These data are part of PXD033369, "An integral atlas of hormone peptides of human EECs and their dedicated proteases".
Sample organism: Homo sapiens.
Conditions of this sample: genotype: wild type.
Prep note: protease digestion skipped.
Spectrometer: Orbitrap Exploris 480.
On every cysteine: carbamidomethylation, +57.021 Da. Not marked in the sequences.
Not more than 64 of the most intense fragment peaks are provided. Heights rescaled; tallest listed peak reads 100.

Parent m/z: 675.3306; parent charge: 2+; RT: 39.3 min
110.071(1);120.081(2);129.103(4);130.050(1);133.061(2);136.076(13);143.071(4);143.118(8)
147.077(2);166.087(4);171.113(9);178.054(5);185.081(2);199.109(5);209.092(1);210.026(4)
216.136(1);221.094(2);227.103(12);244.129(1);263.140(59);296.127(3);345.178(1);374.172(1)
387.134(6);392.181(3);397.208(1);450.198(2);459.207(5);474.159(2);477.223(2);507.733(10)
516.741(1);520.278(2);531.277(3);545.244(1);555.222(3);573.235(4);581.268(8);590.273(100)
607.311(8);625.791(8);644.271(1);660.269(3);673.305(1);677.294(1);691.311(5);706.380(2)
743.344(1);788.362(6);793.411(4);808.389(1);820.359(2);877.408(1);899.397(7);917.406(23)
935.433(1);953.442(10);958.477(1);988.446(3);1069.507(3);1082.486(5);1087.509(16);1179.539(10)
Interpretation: VAPECSVSKEPF
Confidence in the match: high, 90%
Modified residues: only the fixed ones
Elemental formula: C59H92N14O20S
Theoretical neutral mass: 1348.6333 Da
Matched intensity: 72%
Bond coverage: 11 of 11
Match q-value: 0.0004
Protein: Mucin-6 (MUC6, Q6W4X9)
Protein positions: 239-250
Peak assignments:
- immonium F, 120.081
- a2, 143.118
- y1, 166.087
- b2, 171.113
- internal PE-28, 199.109
- internal PE-18, 209.092
- internal SK, 216.136
- internal PE, 227.103
- y2, 263.140
- y6-17(2+), 345.178
- y3-18, 374.172
- internal PEC, 387.134
- y3, 392.181
- b4, 397.208
- y8(2+), 477.223
- y4, 520.278
- internal PECSV, 573.235
- y10-18(2+), 581.268
- y10(2+), 590.273
- y5, 607.311
- y11(2+), 625.791
- b6, 644.271
- internal PECSVS, 660.269
- y6, 706.380
- b7, 743.344
- y7, 793.411
- y8-18, 935.433
- y8, 953.442
- b9, 958.477
- b10-18, 1069.507
- y9, 1082.486
- b10, 1087.509
- y10, 1179.539